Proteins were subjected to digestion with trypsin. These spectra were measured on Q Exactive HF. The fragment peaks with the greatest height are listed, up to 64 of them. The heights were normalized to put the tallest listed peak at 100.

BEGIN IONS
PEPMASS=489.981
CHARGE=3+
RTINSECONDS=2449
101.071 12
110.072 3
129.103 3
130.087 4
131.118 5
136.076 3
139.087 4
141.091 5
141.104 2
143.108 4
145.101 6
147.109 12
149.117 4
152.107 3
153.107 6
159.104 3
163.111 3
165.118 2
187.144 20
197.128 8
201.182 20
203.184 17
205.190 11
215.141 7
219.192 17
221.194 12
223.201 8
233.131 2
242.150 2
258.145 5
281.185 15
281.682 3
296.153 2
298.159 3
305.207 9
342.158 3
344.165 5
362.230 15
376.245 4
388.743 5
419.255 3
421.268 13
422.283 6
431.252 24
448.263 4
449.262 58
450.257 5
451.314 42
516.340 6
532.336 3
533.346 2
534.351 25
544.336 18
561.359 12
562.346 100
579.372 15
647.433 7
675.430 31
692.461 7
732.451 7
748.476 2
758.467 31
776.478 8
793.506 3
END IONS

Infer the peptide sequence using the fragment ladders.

Given a precursor m/z of 489.981 and a charge of 3+, the neutral mass equals 1466.921 Da.

y series, read from the C-terminus, starting from water plus a proton (19.018):
y1 451.314: +432.296 = K(+304.21)
y2 579.372: +128.058 = Q
y3 692.461: +113.089 = L/I
y4 793.506: +101.045 = T
Subtracting the last y ion from MH+: 674.42 = an unresolved gap

b series, reading in from the N-terminus, initial value a proton (1.007):
b1 362.230: +361.223 = G with the terminal +304.21
b2 449.262: +87.032 = S
b3 562.346: +113.084 = L/I
b4 675.430: +113.084 = L/I
b5 776.478: +101.048 = T
What is left from the last b ion to MH+ less water: 673.44 = an unresolved gap

Peptide match [+304.2054]-GSLLTLQK[+304.2054]; calc. mass 1466.928 Da. These steps cannot tell L from I.

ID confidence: firm, 99%
Annotated peaks:
101.071: imm Q
242.150: internal LQ
281.682: y2-NH3(2+)
362.230: b1
388.743: y4-NH3(2+)
421.268: a2
431.252: b2-H2O
449.262: b2
451.314: y1
534.351: a3
544.336: b3-H2O
561.359: y2-H2O
562.346: b3
579.372: y2
647.433: a4
675.430: b4
692.461: y3
758.467: b5-H2O
776.478: b5
793.506: y4